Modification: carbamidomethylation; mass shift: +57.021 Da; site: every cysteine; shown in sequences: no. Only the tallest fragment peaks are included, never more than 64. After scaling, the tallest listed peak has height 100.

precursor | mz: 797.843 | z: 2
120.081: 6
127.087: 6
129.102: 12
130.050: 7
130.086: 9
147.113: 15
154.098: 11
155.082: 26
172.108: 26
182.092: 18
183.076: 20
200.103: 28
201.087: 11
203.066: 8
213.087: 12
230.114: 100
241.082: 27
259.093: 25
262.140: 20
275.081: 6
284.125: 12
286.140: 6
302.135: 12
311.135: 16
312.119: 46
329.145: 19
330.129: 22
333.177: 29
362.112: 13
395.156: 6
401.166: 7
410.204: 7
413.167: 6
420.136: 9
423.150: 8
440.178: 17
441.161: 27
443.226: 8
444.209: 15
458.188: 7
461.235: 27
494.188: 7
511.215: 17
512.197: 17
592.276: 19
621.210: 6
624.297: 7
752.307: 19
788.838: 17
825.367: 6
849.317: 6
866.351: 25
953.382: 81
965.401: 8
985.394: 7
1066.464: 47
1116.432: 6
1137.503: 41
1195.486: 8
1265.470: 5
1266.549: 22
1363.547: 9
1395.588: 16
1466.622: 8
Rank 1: QAEEALSNCMQADK - 99%
Calculated monoisotopic mass: 1593.6763 Da; Explained intensity: 74%; Species: Homo sapiens; Precursor neutral mass: 1593.671 Da; Stretches of unproven order: none
Fragment matches:
- 147.113: y(1)
- 262.140: y(2)
- 333.177: y(3)
- 461.235: y(4)
- 592.276: y(5)
- 752.307: y(6)
- 866.351: y(7)
- 953.382: y(8)
- 1066.464: y(9)
- 1137.503: y(10)
- 1266.549: y(11)
- 1395.588: y(12)
- 1466.622: y(13)
- 200.103: b(2)
- 329.145: b(3)
- 458.188: b(4)
- 129.102: y(1)-H2O
- 130.086: y(1)-NH3
- 443.226: y(4)-H2O
- 444.209: y(4)-NH3
- 849.317: y(7)-NH3
- 182.092: b(2)-H2O
- 183.076: b(2)-NH3
- 311.135: b(3)-H2O
- 312.119: b(3)-NH3
- 440.178: b(4)-H2O
- 441.161: b(4)-NH3
- 511.215: b(5)-H2O
- 512.197: b(5)-NH3
- 624.297: b(6)-H2O
- 825.367: b(8)-H2O
- 172.108: a(2)
- 788.838: precursor-H2O²⁺
- 201.087: int. AE
- 241.082: int. EE-H2O
- 259.093: int. EE
- 275.081: int. NC
- 330.129: int. AEE
- 362.112: int. SNC
- 401.166: int. AEEA
- 420.136: int. CMQ

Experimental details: Material from Homo sapiens was analysed. Recorded for this sample: clinical group: histologically normal; time: adult; material: retina; extract: basic reversed-phase peptide fractionation; method: basic reversed-phase fractionation, LTQ Orbitrap Elite; fraction: 17. Digestion protease: trypsin. The technique used to fragment the peptides was HCD.